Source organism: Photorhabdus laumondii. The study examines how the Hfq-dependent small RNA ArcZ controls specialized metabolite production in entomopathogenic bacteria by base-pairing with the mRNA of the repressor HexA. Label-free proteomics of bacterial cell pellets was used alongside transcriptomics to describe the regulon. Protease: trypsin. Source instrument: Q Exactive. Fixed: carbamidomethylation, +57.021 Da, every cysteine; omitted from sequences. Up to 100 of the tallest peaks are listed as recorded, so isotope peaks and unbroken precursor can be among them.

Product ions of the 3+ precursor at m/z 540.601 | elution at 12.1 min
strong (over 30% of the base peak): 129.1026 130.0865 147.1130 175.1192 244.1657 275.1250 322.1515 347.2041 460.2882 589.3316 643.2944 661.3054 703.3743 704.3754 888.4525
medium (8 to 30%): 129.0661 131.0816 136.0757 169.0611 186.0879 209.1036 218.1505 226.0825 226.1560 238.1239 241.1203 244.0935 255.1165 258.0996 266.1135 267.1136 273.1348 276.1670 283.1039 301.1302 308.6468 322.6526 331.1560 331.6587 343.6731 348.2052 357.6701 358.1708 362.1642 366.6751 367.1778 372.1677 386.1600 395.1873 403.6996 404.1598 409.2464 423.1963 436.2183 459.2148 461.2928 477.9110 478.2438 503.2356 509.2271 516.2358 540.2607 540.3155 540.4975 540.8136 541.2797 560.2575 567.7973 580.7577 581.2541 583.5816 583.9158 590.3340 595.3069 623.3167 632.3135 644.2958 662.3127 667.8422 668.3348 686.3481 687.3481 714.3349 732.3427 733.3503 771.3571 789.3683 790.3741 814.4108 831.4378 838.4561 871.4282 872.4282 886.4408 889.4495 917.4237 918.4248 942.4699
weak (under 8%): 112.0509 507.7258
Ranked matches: {"HHEVGTAGQNEIATR": 0.99}
Modified residues: none
Calculated monoisotopic mass: 1618.7812 Da
Matched intensity: 64%
Cleavages seen: 12 of 14
Organism: Photorhabdus laumondii
Measured neutral mass: 1618.781 Da
Specificity: one end was not made by the enzyme
Residues whose order the peaks leave open: E3-V4
Fragment ions:
- y6, 703.3743
- y4, 460.2882
- y3, 347.2041
- y5, 589.3316
- b6-H2O^2, 322.1515
- b6-H2O, 643.2944
- b2, 275.1250
- y1, 175.1192
- y6 M+1, 704.3754
- b6, 661.3054
- y8, 888.4525
- y8-NH3, 871.4282
- b7, 732.3427
- b8, 789.3683
- b7-H2O^2, 357.6701
- b6^2, 331.1560
- internal-GQ, 186.0879
- b7-H2O, 714.3349
- y6-NH3^2, 343.6731
- y2, 276.1670
- b4, 503.2356
- y6-NH3, 686.3481
- b8^2, 395.1873
- b9, 917.4237
- b6-H2O^2 M+1, 322.6526
- b5, 560.2575
- internal-AG, 129.0661
- y5 M+1, 590.3340
- b7^2, 366.6751
- y4 M+1, 461.2928
- y7, 831.4378
- y7-NH3, 814.4108
- internal-TAGQ, 358.1708
- y3 M+1, 348.2052
- b11^2, 580.7577
- internal-NE, 244.0935
- y8-NH3 M+1, 872.4282
- b6-H2O M+1, 644.2958
- b9^2, 459.2148
- internal-NE-H2O, 226.0825
- b3-H2O, 386.1600
- b11^2 M+1, 581.2541
- b6 M+1, 662.3127
- y9-NH3, 942.4699
- y8 M+1, 889.4495
- b9 M+1, 918.4248
- b8-H2O, 771.3571
- y8-NH3^2, 436.2183
- b7 M+1, 733.3503
- b10^2, 516.2358
- b6^2 M+1, 331.6587
- internal-HEVG, 423.1963
- b7^2 M+1, 367.1778
- b8 M+1, 790.3741
- internal-HE, 267.1136
- y6-NH3 M+1, 687.3481
- b10-NH3^2, 507.7258